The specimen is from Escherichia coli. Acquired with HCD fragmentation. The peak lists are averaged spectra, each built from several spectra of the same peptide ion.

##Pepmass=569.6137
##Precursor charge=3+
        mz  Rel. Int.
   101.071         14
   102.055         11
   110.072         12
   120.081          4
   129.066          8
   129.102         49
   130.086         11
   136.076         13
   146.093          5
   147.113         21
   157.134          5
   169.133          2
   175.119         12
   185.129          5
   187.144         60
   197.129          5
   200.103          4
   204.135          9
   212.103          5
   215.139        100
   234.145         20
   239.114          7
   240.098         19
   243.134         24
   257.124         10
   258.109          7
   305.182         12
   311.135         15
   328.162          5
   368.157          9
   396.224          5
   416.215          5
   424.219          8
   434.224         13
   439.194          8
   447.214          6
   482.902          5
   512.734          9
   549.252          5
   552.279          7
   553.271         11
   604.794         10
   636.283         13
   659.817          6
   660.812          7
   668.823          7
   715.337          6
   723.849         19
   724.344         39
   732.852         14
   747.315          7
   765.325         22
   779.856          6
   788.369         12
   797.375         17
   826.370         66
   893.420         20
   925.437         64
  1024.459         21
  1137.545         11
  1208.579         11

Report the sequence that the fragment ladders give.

Precursor: m/z 569.6137; charge: 3+; neutral mass: 1705.819 Da.

The y-ion series, read from the C-terminus, with a start of 19.018 (water plus a proton):
y1 147.113: +128.095 = K
y2 234.145: +87.032 = S
y3 305.182: +71.037 = A
y4 434.224: +129.042 = E
y5 549.252: +115.028 = D
y6 636.283: +87.031 = S
y7 765.325: +129.042 = E
y8 893.420: +128.095 = K
y9 1024.459: +131.039 = M
y10 1137.545: +113.086 = L/I
y11 1208.579: +71.034 = A
From: last y ion; to: whole peptide (MH+); difference: 498.25 = an unassigned stretch

So far the sequence reads <gap 498.25>ALMKESDEASK, with masses in place of the unread parts. Any L could be I.

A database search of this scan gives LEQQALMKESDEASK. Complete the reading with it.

498.25 Da is LEQQ, whose residues add up to 498.244.
Whole peptide: calculated 1705.819 Da, measured 1705.819.

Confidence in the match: very strong, 99%
Peak annotations:
101.07	imm. Q
102.06	imm. E
129.10	y1-H2O
130.09	y1-NH3
147.11	y1
157.13	internal-AL-CO
185.13	internal-AL
200.10	internal-QA
215.14	a2
234.15	y2
240.10	internal-EQ-H2O
243.13	b2
257.12	internal-QQ
258.11	internal-EQ
305.18	y3
328.16	internal-QQA
416.22	y4-H2O
434.22	y4
447.21	y8 2+
512.73	y9 2+
549.25	y5
552.28	b5-H2O
604.79	y11 2+
636.28	y6
659.82	y12-H2O 2+
668.82	y12 2+
723.85	y13-H2O 2+
724.34	y13-NH3 2+
732.85	y13 2+
747.32	y7-H2O
765.33	y7
788.37	y14-H2O 2+
797.38	y14 2+
893.42	y8
1024.46	y9
1137.55	y10
1208.58	y11